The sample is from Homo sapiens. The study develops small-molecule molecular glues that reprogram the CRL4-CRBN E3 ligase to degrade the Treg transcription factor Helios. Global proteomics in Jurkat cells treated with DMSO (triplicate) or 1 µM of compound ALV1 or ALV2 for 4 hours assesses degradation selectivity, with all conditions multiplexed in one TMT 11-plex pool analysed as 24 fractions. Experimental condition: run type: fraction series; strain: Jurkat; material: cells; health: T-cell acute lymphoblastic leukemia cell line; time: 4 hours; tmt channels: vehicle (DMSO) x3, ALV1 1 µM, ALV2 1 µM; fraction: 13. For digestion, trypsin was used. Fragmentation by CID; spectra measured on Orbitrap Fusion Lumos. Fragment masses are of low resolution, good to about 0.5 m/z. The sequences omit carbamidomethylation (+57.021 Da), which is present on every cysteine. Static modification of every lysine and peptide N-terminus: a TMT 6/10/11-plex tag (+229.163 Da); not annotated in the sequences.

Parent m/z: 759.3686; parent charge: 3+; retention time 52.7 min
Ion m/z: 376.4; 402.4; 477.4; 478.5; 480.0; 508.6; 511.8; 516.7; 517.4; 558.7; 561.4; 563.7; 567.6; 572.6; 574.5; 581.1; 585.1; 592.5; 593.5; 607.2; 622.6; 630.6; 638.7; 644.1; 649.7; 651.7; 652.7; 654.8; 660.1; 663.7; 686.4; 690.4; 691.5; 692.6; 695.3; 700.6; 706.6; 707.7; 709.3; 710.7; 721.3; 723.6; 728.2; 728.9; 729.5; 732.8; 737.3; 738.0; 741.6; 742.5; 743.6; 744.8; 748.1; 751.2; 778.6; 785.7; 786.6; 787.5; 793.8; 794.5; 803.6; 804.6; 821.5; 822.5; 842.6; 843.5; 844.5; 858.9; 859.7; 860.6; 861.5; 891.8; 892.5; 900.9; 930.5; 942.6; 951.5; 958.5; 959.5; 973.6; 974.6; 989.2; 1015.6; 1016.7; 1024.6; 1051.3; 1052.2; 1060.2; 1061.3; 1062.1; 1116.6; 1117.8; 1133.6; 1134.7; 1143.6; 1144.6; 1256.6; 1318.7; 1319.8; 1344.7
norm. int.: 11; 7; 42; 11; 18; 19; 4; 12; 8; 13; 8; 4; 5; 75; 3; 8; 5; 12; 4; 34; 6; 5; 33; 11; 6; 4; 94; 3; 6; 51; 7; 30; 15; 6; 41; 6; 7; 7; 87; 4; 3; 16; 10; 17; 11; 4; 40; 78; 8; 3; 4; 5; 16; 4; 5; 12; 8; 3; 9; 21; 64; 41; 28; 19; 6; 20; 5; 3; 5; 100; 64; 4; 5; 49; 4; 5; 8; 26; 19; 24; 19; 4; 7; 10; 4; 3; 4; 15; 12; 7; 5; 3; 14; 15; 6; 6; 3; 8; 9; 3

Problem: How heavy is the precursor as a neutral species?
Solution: Result 2275.084 Da; calc: (m/z − 1.00728) × 3.

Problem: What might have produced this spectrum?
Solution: {"AMEEMHGQCLGPNDTK": 0.99}

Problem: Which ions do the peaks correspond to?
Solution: y1 at 376.4, y2 at 477.4, y2 13C at 478.5, b6^2 at 480.0, b7^2 at 508.6, b3 at 561.4, y8^2 at 567.6, b8^2 at 572.6, y3-H2O at 574.5, y3 at 592.5, y3 13C at 593.5, b9^2 at 652.7, b4 at 690.4, b4 13C at 691.5, y4 at 706.6, b10^2 at 709.3, b11^2 at 737.3, y12^2 at 793.8, y5 at 803.6, y5 13C at 804.6, b5 at 821.5, b5 13C at 822.5, y6 at 860.6, y6 13C at 861.5, b6 at 958.5, b6 13C at 959.5, y7 at 973.6, y7 13C at 974.6, b7 at 1015.6, y8 at 1133.6, b8 at 1143.6, y10 at 1318.7

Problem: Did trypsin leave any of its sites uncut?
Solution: Missed cleavages: none.

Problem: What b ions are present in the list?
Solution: b3, b4, b5, b6, b7, b8, b9, b10 and b11.

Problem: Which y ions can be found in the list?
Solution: y1, y2, y3, y4, y5, y6, y7, y8, y10 and y12.